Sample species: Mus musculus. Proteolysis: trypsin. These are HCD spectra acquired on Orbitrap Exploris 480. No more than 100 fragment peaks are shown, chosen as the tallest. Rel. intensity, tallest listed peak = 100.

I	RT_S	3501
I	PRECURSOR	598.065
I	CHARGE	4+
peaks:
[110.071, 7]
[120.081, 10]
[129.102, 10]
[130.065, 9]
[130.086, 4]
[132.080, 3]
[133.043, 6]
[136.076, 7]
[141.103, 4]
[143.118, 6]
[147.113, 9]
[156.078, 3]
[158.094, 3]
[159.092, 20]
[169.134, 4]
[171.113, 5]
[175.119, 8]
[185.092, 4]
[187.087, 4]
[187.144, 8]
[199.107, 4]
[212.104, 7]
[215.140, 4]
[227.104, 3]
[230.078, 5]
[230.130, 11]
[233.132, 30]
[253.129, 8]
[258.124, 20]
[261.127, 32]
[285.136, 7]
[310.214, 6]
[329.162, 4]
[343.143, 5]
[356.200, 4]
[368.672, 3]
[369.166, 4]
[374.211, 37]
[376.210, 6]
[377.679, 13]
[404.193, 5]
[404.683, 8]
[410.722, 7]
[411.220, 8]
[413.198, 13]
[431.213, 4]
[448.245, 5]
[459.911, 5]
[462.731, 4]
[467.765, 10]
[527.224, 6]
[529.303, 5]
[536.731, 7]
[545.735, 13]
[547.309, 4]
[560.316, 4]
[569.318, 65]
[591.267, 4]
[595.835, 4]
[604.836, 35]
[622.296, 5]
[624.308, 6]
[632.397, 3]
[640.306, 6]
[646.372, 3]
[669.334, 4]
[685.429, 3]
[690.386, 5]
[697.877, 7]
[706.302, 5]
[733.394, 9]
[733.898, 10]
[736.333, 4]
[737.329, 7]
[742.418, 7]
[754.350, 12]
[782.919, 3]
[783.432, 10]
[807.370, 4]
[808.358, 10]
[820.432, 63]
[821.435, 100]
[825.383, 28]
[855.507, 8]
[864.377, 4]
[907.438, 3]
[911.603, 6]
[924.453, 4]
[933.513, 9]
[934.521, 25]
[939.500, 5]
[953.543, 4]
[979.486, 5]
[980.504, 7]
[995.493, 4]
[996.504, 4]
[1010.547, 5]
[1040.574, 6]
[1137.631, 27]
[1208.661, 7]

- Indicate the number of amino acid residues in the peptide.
  It contains 23 residues.

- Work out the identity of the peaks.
  147.113	y1
448.245	y4
547.309	y5
646.372	y6
783.432	y7
953.543	y9
1040.574	y10
1137.631	y11
569.318	y11^2
1208.661	y12
604.836	y12^2
697.877	y13^2
733.394	y14^2
527.224	b5
640.306	b6
754.350	b7
377.679	b7^2
825.383	b8
413.198	b8^2
924.453	b9
462.731	b9^2
995.493	b10
129.102	y1-18
130.086	y1-17
431.213	y4-17
529.303	y5-18
560.316	y11-18^2
595.835	y12-18^2
622.296	b6-18
736.333	b7-18
737.329	b7-17
368.672	b7-18^2
369.166	b7-17^2
807.370	b8-18
808.358	b8-17
404.193	b8-18^2
404.683	b8-17^2
329.162	internal AWA
110.071	immonium H
159.092	immonium W
733.898	y14^2 M+1
996.504	b10 M+1

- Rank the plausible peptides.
  QHSSSINAVAWAPSGLHVVSVDK (0.99)